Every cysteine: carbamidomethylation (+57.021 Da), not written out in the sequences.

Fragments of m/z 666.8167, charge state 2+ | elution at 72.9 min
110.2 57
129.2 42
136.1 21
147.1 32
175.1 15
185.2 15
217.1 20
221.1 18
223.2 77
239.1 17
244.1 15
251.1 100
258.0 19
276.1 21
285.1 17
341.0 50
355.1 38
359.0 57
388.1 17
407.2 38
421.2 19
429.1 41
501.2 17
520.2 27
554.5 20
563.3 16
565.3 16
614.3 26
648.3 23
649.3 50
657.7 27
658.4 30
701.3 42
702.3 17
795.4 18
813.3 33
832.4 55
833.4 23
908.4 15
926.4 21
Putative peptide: HLSSICDIMEK (0.99)
PTMs: only the fixed ones | Precursor error: -1.9 ppm | Share of listed intensity explained: 35% | Backbone bonds with an ion: 6 of 10 | Taxon: Mus musculus | Observed mass: 1331.619 Da | Order not shown by the fragments: H1-L2, I5-D7
Peak annotations: 147.1: y1; 223.2: a2; 251.1: b2; 258.0: y2-H2O; 276.1: y2; 407.2: y3; 520.2: y4; 657.7: precursor-H2O++; 795.4: y6 or b7-H2O; 813.3: b7; 908.4: y7; 926.4: b8

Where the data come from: The sample derives from Mus musculus. Recorded for this sample: material: foetal testis; time: embryonic day 16.5; genotype: Spocd1 HA-tagged (Spocd1HA/+); treatment: benzonase; extract: anti-HA immunoprecipitation. Enzyme used for proteolysis: trypsin. The peptide ions were fragmented by HCD; the mass spectrometer was Orbitrap Fusion Lumos. Low-resolution MS/MS; allow 0.5 m/z on fragment masses.